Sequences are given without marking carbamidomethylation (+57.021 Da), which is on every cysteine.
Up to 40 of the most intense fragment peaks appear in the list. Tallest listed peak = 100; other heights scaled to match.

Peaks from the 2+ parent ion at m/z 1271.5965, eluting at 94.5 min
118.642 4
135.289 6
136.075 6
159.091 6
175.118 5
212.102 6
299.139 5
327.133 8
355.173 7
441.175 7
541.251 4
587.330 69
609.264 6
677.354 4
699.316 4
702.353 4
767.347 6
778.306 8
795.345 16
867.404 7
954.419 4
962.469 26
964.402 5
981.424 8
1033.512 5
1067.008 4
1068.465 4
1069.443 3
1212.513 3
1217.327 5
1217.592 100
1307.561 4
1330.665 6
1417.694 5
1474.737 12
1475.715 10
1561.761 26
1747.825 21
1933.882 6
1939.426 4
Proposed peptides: {"YYNPAWWSGSIPSAPYDPMALR": "99%"}
Modified residues: none | Calculated mass: 2541.1787 Da | Precursor mass error: -0.1 ppm | Bonds covered: 14 of 21 | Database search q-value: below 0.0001
Peak identities: 175.118 = y1+; 587.330 = y5+; 702.353 = y6+; 962.469 = y8+; 1033.512 = y9+; 1217.592 = y11+; 1330.665 = y12+; 1417.694 = y13+; 1474.737 = y14+; 1561.761 = y15+; 1747.825 = y16+; 327.133 = b2+; 441.175 = b3+; 609.264 = b5+; 795.345 = b6+; 981.424 = b7+; 1068.465 = b8+; 1212.513 = b10+; 778.306 = b6-NH3+; 964.402 = b7-NH3+; 1307.561 = b11-H2O+; 299.139 = a2+; 767.347 = a6+; 212.102 = internal NP; 355.173 = internal PAW; 541.251 = internal PAWW; 136.075 = Imm-Y; 159.091 = Imm-W

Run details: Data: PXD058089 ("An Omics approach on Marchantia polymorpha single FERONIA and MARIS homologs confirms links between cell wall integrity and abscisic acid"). Sample: Marchantia polymorpha. Conditions of this sample: run type: fraction series; material: thallus with rhizoids; pooled conditions: Tak-1, Tak-2, Mpfer-1, Mpmri-1; extract: strong cation exchange fractionation; fraction: SCX fraction 8. Proteolytic enzyme: trypsin. Mass spectrometer Q Exactive Plus, fragmentation HCD.